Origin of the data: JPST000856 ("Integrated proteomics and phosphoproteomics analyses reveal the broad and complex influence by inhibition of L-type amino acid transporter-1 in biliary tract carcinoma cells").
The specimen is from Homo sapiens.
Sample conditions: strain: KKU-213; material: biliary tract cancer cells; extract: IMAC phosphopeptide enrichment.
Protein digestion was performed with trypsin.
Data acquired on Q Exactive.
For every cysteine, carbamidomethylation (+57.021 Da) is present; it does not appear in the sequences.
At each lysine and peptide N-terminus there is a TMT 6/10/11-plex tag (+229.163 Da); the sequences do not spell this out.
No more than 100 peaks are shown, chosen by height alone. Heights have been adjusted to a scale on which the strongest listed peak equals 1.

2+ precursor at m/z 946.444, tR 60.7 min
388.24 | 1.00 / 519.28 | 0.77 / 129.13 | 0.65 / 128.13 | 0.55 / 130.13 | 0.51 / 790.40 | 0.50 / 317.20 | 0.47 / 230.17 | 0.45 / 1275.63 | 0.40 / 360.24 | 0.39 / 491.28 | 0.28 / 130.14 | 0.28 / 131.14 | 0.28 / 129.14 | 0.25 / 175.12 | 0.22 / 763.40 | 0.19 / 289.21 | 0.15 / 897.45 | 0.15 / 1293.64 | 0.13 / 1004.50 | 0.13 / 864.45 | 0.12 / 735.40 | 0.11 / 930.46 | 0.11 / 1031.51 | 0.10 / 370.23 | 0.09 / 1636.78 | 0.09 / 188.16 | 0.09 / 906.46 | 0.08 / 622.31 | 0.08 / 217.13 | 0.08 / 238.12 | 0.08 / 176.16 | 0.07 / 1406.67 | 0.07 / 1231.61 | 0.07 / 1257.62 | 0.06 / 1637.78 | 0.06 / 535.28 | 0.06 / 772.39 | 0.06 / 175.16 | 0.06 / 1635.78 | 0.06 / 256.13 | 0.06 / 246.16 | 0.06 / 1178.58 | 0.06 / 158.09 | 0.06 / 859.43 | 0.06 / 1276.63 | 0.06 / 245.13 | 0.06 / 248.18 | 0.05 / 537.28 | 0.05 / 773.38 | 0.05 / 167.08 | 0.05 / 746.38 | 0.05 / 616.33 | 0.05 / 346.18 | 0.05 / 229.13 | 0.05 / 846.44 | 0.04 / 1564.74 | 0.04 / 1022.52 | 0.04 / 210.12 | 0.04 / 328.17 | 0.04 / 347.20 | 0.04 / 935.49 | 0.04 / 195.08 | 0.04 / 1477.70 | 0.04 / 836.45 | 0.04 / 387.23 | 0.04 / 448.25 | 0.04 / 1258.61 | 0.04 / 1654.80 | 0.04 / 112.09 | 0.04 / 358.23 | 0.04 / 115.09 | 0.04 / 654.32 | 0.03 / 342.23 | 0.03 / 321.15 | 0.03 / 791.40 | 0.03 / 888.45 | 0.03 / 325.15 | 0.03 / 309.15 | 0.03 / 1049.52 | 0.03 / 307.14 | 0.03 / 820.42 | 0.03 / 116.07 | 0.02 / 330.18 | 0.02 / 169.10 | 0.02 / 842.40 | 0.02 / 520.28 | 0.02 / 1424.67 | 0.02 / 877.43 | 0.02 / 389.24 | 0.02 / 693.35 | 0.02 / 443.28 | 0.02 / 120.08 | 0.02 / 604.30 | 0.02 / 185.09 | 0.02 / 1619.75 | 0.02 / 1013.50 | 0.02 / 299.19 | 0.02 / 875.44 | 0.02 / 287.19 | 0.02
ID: SAMPFTAS(+79.97)PASSTTAR (prob. 99%)
Mods: phosphorylation on S8
Calculated monoisotopic mass: 1890.8750 Da
Cleavages seen: 15 of 15
From protein: PDZ and LIM domain protein 1 (PDLIM1, O00151)
Position in protein: 123-138
Order taken from the database: none
Fragment matches: y1 = 175.12 | y2 = 246.16 | y3 = 347.20 | y4 = 448.25 | y5 = 535.28 | y6 = 622.31 | y7 = 693.35 | y8 = 790.40 | b1 = 317.20 | b2 = 388.24 | b3 = 519.28 | b4 = 616.33 | b5 = 763.40 | b6 = 864.45 | b7 = 935.49 | y1-NH3 = 158.09 | y2-NH3 = 229.13 | y3-NH3 = 330.18 | y6-H2O = 604.30 | y8-H2O = 772.39 | y8-NH3 = 773.38 | y9-H3PO4 = 859.43 | y10-H3PO4 = 930.46 | y11-H3PO4 = 1031.51 | y12-H3PO4 = 1178.58 | y13-H3PO4 = 1275.63 | y14-H3PO4 = 1406.67 | y15-H3PO4 = 1477.70 | b2-H2O = 370.23 | b6-H2O = 846.44 | b8-H3PO4 = 1004.50 | a1 = 289.21 | a2 = 360.24 | a3 = 491.28 | a5 = 735.40 | a6 = 836.45 | p-H3PO4++ = 897.45 | internal-PA = 169.10 | internal-PF-CO = 217.13 | internal-PAS-H2O = 238.12 | internal-PF = 245.13 | internal-PAS = 256.13 | internal-PFT-H2O = 328.17 | internal-PFT = 346.18 | imm(R-NH3) = 112.09 | imm(F) = 120.08 | whole tag = 230.17 | reporter ion = 128.13 | reporter ion = 129.13 | reporter ion = 129.14 | reporter ion = 130.13 | reporter ion = 130.14 | reporter ion = 131.14 | b2 13C = 389.24 | b3 13C = 520.28 | y8 13C = 791.40 | y13-H3PO4 13C = 1276.63